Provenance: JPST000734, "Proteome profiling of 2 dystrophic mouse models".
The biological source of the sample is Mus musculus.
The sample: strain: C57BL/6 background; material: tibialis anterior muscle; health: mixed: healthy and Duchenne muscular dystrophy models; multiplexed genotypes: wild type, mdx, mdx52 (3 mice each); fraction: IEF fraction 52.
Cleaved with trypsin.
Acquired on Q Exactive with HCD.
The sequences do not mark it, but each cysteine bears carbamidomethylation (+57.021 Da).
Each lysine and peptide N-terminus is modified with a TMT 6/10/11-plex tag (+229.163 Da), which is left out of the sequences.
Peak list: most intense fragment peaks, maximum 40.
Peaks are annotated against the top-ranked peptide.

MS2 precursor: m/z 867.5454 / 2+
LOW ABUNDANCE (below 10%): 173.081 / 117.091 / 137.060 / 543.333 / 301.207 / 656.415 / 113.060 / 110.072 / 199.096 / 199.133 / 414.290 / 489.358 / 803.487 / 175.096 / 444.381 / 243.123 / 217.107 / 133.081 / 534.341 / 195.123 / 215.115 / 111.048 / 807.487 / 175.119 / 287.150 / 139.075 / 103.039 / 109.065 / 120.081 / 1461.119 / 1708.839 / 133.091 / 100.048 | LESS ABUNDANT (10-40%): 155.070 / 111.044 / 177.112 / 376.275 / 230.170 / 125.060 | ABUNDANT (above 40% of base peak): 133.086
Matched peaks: 120.081 = immonium F, 230.170 = cleaved tag, 301.207 = b1, 376.275 = y1, 414.290 = b2, 489.358 = y2, 543.333 = b3, 656.415 = b4, 803.487 = b5
Proposed peptide: ALELFLESLLK
Reliability: fairly high
Other possibilities: none found
Chemical formula: C77[13C]8H142N14[15N]2O21 | Mass error: +1.0 ppm | Matched intensity: 17% | Backbone bonds with an ion: 7 of 10 | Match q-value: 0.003 | Observed mass: 1733.076 Da | Order not fixed by the main ion series: L6-L9